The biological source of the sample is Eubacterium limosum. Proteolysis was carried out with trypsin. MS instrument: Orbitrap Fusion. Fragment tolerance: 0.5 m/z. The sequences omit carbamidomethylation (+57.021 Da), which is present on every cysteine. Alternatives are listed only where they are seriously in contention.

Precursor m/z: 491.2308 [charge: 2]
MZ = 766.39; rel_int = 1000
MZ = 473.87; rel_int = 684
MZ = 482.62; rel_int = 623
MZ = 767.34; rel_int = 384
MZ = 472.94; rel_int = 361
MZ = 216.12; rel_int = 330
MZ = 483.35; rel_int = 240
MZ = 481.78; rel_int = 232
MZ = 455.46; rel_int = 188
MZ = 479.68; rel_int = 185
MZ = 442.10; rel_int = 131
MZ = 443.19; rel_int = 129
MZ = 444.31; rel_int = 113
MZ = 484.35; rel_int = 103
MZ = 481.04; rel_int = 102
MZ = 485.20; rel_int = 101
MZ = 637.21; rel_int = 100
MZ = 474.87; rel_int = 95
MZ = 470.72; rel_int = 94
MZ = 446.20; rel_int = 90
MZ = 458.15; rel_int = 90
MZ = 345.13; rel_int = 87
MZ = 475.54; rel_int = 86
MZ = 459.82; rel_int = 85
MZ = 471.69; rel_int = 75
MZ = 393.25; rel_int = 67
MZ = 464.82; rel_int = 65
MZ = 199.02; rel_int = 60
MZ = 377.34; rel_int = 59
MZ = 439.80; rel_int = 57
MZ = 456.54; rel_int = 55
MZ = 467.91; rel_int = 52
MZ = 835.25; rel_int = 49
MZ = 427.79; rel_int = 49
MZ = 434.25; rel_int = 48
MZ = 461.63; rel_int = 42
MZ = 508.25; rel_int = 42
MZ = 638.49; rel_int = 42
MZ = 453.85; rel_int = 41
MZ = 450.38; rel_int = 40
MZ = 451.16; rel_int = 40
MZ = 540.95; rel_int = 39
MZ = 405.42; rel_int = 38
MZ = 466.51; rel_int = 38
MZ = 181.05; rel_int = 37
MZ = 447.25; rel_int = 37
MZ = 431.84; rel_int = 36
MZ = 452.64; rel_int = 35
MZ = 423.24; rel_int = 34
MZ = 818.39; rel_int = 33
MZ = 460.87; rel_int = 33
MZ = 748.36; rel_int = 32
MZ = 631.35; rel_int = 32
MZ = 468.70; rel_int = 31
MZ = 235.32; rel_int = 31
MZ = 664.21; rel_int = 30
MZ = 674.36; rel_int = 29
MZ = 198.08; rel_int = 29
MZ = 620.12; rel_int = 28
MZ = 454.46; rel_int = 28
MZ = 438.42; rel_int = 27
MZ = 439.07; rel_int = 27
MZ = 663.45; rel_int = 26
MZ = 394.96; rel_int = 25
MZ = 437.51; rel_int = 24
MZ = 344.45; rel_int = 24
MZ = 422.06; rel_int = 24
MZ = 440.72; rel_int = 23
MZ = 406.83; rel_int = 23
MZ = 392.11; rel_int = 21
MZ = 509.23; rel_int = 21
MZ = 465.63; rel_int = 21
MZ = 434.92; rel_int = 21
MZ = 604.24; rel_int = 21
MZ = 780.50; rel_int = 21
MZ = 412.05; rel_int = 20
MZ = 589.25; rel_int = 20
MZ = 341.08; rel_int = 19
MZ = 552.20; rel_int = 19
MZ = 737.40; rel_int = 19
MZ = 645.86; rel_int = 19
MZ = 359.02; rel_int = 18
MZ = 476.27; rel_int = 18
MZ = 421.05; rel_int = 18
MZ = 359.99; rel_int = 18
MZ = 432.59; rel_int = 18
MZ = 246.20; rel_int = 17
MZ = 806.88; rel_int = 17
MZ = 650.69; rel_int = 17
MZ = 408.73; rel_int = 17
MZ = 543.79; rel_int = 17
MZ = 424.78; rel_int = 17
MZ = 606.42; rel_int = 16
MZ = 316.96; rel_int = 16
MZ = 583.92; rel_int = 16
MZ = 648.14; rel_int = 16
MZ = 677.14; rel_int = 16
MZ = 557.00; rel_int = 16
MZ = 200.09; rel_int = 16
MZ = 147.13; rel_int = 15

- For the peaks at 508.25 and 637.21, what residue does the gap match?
  Peak-to-peak difference 128.96; matches glutamate (E), residue mass 129.04.

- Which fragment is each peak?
  393.25 y(3) +FVK, 508.25 y(4) +D, 637.21 y(5) +E, 766.39 y(6) +E, 216.12 b(2) +SQ, 345.13 b(3) +E, 835.25 b(7), 748.36 y(6)-H2O, 198.08 b(2)-H2O, 199.02 b(2)-NH3, 818.39 b(7)-NH3, 446.20 a(4), 482.62 precursor-H2O++, 767.34 y(6) iso1

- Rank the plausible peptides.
  SQEEDFVK
Match confidence: 99%

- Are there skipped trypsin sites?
  No missed cleavages.

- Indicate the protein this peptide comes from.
  PBP superfamily domain protein (ELLFYP34_02866, A0A6N3CW30), residues 101 to 108; it is shared, with other genes numbering 2.